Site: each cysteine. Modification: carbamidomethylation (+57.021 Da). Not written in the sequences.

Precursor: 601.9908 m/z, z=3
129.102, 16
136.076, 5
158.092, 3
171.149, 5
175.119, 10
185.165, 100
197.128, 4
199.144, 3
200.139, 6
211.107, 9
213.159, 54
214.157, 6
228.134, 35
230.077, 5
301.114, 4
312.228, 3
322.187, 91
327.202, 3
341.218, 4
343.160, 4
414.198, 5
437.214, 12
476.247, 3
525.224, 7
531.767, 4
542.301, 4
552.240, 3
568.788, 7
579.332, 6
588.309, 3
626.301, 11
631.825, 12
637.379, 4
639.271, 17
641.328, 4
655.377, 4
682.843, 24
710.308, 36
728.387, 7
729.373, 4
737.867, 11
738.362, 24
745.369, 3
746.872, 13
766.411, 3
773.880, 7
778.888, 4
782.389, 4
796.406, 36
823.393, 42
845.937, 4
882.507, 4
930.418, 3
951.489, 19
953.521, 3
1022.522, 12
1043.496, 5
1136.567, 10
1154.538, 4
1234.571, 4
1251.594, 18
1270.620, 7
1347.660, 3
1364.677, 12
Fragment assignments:
| m/z | ion |
|---|---|
| 158.09 | y1-NH3 |
| 171.15 | internal VV-CO |
| 175.12 | y1 |
| 185.17 | a2 |
| 199.14 | internal VV |
| 200.14 | internal AK |
| 213.16 | b2 |
| 228.13 | internal VQ |
| 230.08 | internal DN |
| 301.11 | internal DNA |
| 312.23 | b3 |
| 322.19 | y2 |
| 327.20 | internal VVQ |
| 341.22 | internal VQI |
| 343.16 | internal IDN |
| 414.20 | internal IDNA |
| 437.21 | y3 |
| 476.25 | y8++ |
| 552.24 | y4 |
| 568.79 | y10++ |
| 626.30 | y11++ |
| 639.27 | y5 |
| 682.84 | y12++ |
| 710.31 | y6 |
| 737.87 | y13-H2O++ |
| 738.36 | y13-NH3++ |
| 746.87 | y13++ |
| 796.41 | y14++ |
| 823.39 | y7 |
| 845.94 | y15++ |
| 951.49 | y8 |
| 1022.52 | y9 |
| 1136.57 | y10 |
| 1234.57 | y11-NH3 |
| 1251.59 | y11 |
| 1347.66 | y12-NH3 |
| 1364.68 | y12 |
Putative IDs:
* LVVQIDNAKLASDDFR (99%)
Modifications: none
Elemental formula: C79H130N22O26
Precursor mass error: -1.2 ppm
Bonds covered: 15 of 15
Precursor neutral mass: 1802.951 Da
Order not fixed by the main ion series: none

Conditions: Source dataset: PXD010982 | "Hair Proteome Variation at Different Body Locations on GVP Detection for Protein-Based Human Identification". The sample analysed here came from Homo sapiens. Proteolytic enzyme: trypsin. Instrument and fragmentation method: Q Exactive, HCD.